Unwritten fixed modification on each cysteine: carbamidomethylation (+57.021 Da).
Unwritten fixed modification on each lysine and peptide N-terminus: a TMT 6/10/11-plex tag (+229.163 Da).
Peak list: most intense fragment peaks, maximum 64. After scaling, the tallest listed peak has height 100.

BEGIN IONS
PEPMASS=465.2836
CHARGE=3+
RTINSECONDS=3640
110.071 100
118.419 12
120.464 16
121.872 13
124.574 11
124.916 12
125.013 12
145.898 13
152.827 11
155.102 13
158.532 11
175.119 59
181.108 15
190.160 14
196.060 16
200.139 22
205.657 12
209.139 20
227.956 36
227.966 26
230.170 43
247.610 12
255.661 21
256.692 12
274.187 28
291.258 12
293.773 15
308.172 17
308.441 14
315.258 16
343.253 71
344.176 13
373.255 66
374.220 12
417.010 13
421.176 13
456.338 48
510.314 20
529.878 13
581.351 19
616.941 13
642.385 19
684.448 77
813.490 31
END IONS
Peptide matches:
  IILDEAHVVR | 0.99
Modifications: only the fixed ones; Precursor error: -0.2 ppm; Share of listed intensity explained: 58%; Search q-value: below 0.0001; Order not fixed by the main ion series: L3-D4
Matched peaks: 175.119 (y1), 274.187 (y2), 373.255 (y3), 510.314 (y4), 255.661 (y4^2), 581.351 (y5), 343.253 (b1), 456.338 (b2), 684.448 (b4), 813.490 (b5), 315.258 (a1), 308.172 (internal-AHV), 110.071 (immonium H), 230.170 (whole tag)

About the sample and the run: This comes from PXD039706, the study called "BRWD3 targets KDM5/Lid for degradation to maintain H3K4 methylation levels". Source organism: Drosophila melanogaster. Protease for the digest: trypsin. Spectra were acquired by HCD fragmentation; the instrument was Orbitrap Fusion.